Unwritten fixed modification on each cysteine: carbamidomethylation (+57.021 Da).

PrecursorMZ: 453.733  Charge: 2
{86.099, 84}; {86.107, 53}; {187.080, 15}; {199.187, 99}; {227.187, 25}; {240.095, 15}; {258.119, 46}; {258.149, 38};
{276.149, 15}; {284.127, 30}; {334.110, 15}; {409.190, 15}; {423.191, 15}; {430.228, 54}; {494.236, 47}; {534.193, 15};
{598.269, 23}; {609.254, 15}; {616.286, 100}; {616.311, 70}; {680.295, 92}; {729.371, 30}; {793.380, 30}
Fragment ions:
423.191	y_3+ +M(ox)EK
494.236	y_4+ +A
609.254	y_5+ +D
680.295	y_6+ +A
793.380	y_7+ +I
258.149	y_2-H2O+
334.110	int. DAM(ox)
86.099	immonium L/I
Candidates:
1. LIADAM(ox)EK [0.99]
PTMs: oxidation on M6 | Chemical formula: C38H67N9O14S | Calculated mass: 905.4528 Da | Matched intensity: 36% | Bond coverage: 5 of 7 | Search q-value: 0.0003 | Order not fixed by the main ion series: M6-K8

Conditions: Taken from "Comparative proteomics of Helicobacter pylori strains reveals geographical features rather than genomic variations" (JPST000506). The sample: organism: Helicobacter pylori. Enzyme used for proteolysis: trypsin.